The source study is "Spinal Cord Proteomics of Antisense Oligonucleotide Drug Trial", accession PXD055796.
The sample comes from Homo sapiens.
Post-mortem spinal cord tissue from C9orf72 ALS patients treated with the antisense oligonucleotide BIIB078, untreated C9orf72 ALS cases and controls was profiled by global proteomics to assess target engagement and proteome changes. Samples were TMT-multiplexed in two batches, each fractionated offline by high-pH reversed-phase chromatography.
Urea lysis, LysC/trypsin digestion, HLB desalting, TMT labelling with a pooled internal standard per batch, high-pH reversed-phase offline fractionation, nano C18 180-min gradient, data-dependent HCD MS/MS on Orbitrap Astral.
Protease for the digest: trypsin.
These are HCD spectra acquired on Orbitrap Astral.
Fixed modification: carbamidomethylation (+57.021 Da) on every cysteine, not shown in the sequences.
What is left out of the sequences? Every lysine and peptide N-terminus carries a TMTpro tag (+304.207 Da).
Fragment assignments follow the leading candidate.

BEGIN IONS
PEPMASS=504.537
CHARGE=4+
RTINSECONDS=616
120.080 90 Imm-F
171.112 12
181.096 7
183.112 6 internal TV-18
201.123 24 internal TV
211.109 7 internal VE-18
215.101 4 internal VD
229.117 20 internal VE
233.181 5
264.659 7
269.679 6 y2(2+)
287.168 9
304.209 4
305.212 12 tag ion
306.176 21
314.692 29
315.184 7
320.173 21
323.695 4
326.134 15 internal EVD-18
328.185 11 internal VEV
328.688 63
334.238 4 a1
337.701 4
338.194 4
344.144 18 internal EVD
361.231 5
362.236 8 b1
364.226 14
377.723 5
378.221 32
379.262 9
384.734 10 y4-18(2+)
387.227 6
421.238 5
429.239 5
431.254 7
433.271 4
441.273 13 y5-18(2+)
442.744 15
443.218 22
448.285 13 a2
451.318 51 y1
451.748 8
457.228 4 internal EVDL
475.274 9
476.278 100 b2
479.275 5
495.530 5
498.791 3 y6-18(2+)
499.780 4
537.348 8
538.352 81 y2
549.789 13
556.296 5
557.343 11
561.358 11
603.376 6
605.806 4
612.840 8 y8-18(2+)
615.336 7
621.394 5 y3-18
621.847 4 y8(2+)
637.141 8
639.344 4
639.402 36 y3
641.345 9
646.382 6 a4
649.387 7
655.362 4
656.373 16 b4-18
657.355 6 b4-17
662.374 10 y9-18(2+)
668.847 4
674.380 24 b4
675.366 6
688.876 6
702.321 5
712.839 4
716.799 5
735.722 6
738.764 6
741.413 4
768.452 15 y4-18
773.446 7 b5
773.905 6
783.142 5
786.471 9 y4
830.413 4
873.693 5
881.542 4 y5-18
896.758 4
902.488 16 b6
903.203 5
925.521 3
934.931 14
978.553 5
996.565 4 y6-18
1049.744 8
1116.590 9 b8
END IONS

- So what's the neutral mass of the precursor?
  The expression (m/z − 1.00728) × 4 evaluates to 2014.119 Da.

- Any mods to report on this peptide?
  No.

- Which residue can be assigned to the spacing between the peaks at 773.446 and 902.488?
  The step is 129.042; glutamate (E) has residue mass 129.043 and matches it.

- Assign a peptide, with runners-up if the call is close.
  GNPTVEVDLFTSK (secure)

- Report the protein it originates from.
  Alpha-enolase (ENO1, P06733), residues 16 to 28.

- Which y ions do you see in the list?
  y1, y2, y3, y4 and y8.

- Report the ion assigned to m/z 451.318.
  Ion: y1. m/z: 451.318. Corresponds to the last residue (K), charge 1+.